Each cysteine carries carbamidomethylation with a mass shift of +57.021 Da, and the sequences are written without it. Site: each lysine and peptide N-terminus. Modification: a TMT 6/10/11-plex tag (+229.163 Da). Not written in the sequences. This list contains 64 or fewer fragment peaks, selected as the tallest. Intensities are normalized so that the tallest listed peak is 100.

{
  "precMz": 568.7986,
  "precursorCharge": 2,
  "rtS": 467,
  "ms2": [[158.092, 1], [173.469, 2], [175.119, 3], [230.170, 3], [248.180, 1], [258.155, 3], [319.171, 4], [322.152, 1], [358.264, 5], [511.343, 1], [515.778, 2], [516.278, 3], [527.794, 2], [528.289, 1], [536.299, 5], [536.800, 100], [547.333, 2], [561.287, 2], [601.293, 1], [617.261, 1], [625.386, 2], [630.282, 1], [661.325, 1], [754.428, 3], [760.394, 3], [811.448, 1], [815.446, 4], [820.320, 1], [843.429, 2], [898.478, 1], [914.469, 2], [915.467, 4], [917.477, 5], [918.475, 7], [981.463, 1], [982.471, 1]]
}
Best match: M(ox)VVNEGSR [90%]
Molecular formula: C43[13C]4H82N13[15N]O16S; Theoretical neutral mass: 1135.5858 Da; Precursor error: -2.8 ppm; Precursor neutral mass: 1135.583 Da; Order not shown by the fragments: V3-E5, G6-S7
Labelled peaks: 175.119 (y1 +R); 319.171 (y3 +GS); 661.325 (y6 +VNE); 760.394 (y7 +V); 158.092 (y1-NH3); 511.343 (b3-CH4SO); 625.386 (b4-CH4SO); 754.428 (b5-CH4SO); 811.448 (b6-CH4SO); 898.478 (b7-CH4SO); 536.800 (precursor-CH4SO++); 230.170 (intact tag)

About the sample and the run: The sample was taken from Thermochaetoides thermophila. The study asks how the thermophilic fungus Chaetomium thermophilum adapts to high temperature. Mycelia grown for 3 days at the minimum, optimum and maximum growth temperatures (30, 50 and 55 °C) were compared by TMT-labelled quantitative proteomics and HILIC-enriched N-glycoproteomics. The sample was digested using trypsin. Acquisition details: instrument Q Exactive Plus, fragmentation HCD.